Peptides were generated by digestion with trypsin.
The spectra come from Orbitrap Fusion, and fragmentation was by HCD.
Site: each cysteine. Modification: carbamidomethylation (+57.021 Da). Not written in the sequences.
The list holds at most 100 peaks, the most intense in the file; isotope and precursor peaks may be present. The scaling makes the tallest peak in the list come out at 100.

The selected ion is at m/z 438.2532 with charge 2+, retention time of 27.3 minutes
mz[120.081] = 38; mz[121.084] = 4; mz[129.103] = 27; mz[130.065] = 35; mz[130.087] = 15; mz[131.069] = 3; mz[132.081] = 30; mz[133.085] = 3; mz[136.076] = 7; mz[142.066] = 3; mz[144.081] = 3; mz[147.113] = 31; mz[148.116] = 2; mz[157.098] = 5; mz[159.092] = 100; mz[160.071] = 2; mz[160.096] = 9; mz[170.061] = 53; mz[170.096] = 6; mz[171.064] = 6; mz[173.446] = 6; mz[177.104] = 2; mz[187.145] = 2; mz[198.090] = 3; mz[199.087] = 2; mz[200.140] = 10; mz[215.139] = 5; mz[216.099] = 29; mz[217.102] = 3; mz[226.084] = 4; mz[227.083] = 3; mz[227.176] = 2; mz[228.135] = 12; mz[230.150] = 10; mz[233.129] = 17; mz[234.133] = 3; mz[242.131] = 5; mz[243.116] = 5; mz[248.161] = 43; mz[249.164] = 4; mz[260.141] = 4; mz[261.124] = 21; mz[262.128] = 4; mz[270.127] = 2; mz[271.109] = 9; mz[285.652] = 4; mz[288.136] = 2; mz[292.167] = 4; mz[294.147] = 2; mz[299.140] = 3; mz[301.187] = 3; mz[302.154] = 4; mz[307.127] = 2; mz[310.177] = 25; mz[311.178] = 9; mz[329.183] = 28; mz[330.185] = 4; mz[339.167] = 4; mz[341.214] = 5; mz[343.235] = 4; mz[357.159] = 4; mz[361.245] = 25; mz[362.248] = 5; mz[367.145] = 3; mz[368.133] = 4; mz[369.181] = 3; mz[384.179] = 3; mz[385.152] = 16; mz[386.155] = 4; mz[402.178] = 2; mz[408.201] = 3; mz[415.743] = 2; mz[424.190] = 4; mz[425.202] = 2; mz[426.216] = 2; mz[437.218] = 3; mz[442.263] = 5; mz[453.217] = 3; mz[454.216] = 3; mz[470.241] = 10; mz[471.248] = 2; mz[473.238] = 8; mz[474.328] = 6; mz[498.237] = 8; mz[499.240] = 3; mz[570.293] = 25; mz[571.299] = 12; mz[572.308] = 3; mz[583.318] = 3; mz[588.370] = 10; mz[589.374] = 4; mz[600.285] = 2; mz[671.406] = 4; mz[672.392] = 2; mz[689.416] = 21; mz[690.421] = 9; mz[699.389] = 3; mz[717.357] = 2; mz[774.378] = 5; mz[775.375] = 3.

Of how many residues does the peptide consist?
7 amino acid residues.

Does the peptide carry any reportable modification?
No.

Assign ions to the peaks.
147.113 (y1) | 248.161 (y2) | 361.245 (y3) | 474.328 (y4) | 588.370 (y5) | 689.416 (y6) | 288.136 (b2) | 402.178 (b3) | 129.103 (y1-H2O) | 130.087 (y1-NH3) | 230.150 (y2-H2O) | 343.235 (y3-H2O) | 671.406 (y6-H2O) | 672.392 (y6-NH3) | 270.127 (b2-H2O) | 385.152 (b3-NH3) | 498.237 (b4-NH3) | 260.141 (a2) | 329.183 (internal TNI) | 159.092 (imm. W) | 148.116 (y1 M+1) | 160.096 (imm. W M+1) | 249.164 (y2 M+1) | 330.185 (internal TNI M+1) | 362.248 (y3 M+1) | 386.155 (b3-NH3 M+1) | 499.240 (b4-NH3 M+1) | 589.374 (y5 M+1) | 690.421 (y6 M+1)

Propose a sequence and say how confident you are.
WTNILTK
Reliability: 0.99

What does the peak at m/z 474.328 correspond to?
The annotation at m/z 474.328 is y4, which stands for the last 4 residues (ILTK), charge 1+.